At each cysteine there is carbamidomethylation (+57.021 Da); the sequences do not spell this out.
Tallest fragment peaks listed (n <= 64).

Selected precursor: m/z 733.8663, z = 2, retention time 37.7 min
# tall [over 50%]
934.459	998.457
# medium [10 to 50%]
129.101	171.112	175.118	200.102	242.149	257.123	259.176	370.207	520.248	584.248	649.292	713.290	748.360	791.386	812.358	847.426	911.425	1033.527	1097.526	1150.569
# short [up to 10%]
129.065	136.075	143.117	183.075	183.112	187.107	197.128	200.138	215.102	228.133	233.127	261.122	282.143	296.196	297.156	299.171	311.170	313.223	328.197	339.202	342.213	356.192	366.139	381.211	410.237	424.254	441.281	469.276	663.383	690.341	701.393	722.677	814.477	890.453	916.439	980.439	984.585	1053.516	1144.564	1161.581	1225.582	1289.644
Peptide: LGAQVSVVEFM[Oxidation]DR
Chance of being right: 0.99
Alternatives: none found
Modified residues: oxidation on M11 | Formula: C63H103N17O21S | Calculated monoisotopic mass: 1465.7235 Da | Mass error: -3.7 ppm | Cleavages seen: 9 of 12 | From protein: Dihydrolipoyl dehydrogenase (Fjoh_2133, A5FI10) | Protein positions: 196-208 | Species: Flavobacterium johnsoniae
Annotated peaks:
ion	m/z
y8-CH4SO	934.46
y8	998.46
y9-CH4SO	1033.53
y6	812.36
y9	1097.53
y6-CH4SO	748.36
y1	175.12
b4	370.21
internal GAQ	257.12
y7-CH4SO	847.43
b2	171.11
y7	911.43
y5	713.29
b3	242.15
y4	584.25
y5-CH4SO	649.29
y4-CH4SO	520.25
a5	441.28
internal GAQV	356.19
y10-CH4SO	1161.58
b5	469.28
a4	342.21
y10	1225.58
y12-CH4SO	1289.64
y8-H2O	980.44
a2	143.12
internal AQV	299.17
Probably mixed in: DVTPYVTGISEER/2 at m/z 733.36, with b2 215.10, y6 690.34, y7 791.39, y8 890.45, y9 1053.52, y10 1150.57

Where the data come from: Biological source: Flavobacterium johnsoniae UW101. Conditions of this sample: strain: UW101; extract: SDS-PAGE gel bands, trypsin digest. The digesting enzyme was trypsin. Which instrument? Orbitrap Fusion Lumos.